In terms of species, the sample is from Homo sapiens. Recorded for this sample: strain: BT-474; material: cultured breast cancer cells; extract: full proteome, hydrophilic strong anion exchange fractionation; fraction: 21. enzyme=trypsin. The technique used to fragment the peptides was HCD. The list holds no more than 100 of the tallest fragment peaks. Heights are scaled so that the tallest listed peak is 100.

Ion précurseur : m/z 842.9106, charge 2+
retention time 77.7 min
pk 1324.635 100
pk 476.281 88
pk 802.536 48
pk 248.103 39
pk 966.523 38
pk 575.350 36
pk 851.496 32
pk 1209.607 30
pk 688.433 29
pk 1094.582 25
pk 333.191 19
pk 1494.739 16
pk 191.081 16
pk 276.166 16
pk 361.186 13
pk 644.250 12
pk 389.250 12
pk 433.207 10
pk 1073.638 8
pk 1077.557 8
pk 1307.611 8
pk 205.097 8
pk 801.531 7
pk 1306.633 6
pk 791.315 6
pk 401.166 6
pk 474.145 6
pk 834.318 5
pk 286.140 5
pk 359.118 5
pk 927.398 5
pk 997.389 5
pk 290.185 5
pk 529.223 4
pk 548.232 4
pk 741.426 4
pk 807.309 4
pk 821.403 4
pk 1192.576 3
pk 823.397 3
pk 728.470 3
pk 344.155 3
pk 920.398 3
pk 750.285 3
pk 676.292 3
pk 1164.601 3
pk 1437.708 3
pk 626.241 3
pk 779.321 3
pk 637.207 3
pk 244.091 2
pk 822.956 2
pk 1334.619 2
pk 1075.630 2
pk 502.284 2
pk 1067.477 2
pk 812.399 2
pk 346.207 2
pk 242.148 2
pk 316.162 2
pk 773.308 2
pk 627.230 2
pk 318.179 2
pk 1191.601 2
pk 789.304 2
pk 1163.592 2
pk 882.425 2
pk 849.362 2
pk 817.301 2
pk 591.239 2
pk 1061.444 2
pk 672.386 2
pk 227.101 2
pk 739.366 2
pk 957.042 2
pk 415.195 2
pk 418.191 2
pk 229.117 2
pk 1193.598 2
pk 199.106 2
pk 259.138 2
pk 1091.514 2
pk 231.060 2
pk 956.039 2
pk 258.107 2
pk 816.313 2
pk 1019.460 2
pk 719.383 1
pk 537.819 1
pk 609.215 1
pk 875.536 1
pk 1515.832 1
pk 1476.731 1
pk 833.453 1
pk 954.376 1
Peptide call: (carb)-FGIDDQDYLVSLTR
Probability correct: 99%
Molecular formula: C74H113N19O26
Share of listed intensity explained: 72%
Protein match: Phosphatidylinositol 5-phosphate 4-kinase type-2 gamma (PIP4K2C, Q8TBX8)
Residues: 115-128
Taxon: Homo sapiens
Peak annotations:
| m/z | ion |
|---|---|
| 191.081 | b1 |
| 229.117 | int. ID |
| 231.060 | int. DD |
| 244.091 | int. DQ |
| 248.103 | b2 |
| 259.138 | y2-NH3 |
| 276.166 | y2 |
| 286.140 | int. GID |
| 333.191 | a3 |
| 359.118 | int. DDQ |
| 361.186 | b3 |
| 389.250 | y3 |
| 401.166 | int. GIDD |
| 474.145 | int. DDQD |
| 476.281 | y4 |
| 575.350 | y5 |
| 591.239 | b5 |
| 688.433 | y6 |
| 739.366 | y13-NH3++ |
| 816.313 | b7-H2O |
| 817.301 | b7-NH3 |
| 834.318 | b7 |
| 851.496 | y7 |
| 966.523 | y8 |
| 997.389 | b8 |
| 1077.557 | y9-NH3 |
| 1094.582 | y9 |
| 1191.601 | y10-H2O |
| 1192.576 | y10-NH3 |
| 1209.607 | y10 |
| 1306.633 | y11-H2O |
| 1307.611 | y11-NH3 |
| 1324.635 | y11 |
| 1437.708 | y12 |
| 1476.731 | y13-H2O |
| 1494.739 | y13 |